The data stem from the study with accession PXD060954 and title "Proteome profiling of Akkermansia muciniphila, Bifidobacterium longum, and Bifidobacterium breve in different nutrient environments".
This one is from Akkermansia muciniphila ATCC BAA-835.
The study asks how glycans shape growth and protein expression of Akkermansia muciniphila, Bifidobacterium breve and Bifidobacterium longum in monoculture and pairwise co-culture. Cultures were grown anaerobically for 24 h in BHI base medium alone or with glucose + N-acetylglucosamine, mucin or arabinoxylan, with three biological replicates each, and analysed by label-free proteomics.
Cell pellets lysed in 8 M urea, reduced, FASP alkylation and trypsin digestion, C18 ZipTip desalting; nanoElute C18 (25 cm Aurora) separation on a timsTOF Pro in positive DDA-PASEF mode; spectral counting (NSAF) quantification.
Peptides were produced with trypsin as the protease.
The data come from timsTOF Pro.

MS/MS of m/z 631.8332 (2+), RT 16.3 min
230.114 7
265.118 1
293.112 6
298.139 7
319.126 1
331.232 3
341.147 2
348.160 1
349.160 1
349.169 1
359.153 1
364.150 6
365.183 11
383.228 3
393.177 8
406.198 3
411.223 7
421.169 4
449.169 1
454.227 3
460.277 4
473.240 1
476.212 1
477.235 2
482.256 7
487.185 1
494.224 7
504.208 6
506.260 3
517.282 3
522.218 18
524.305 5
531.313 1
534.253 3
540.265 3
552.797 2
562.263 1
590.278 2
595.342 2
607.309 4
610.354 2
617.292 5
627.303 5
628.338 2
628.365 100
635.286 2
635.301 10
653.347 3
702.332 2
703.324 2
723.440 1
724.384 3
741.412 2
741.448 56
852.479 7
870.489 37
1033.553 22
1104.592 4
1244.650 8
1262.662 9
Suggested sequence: TGAYELPAEIAK
Confidence: 99%
Also possible: none
PTMs: none; Formula: C57H91N13O19; Calculated mass: 1261.6554 Da; Bond coverage: 8 of 11; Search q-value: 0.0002; Species: Akkermansia muciniphila; Neutral mass: 1261.652 Da; Cleavage: one end was not made by the enzyme; Residues whose order the peaks leave open: T1-G2, I10-K12
Peak assignments: {"y3": 331.232, "y4": 460.277, "y5": 531.313, "y6": 628.365, "y7": 741.448, "y8": 870.489, "y9": 1033.553, "y9^2": 517.282, "y10": 1104.592, "y10^2": 552.797, "b3": 230.114, "b4": 393.177, "b5": 522.218, "b6": 635.301, "y6-H2O": 610.354, "y7-H2O": 723.440, "y8-H2O": 852.479, "b5-H2O": 504.208, "b6-H2O": 617.292, "a4": 365.183, "a5": 494.224, "a6": 607.309, "p": 1262.662, "internal-YE-CO": 265.118, "internal-YE": 293.112, "internal-PAE": 298.139, "internal-AYE": 364.150, "internal-YEL": 406.198, "internal-ELPA": 411.223, "internal-GAYE": 421.169, "internal-AYEL": 477.235, "internal-PAEIA": 482.256}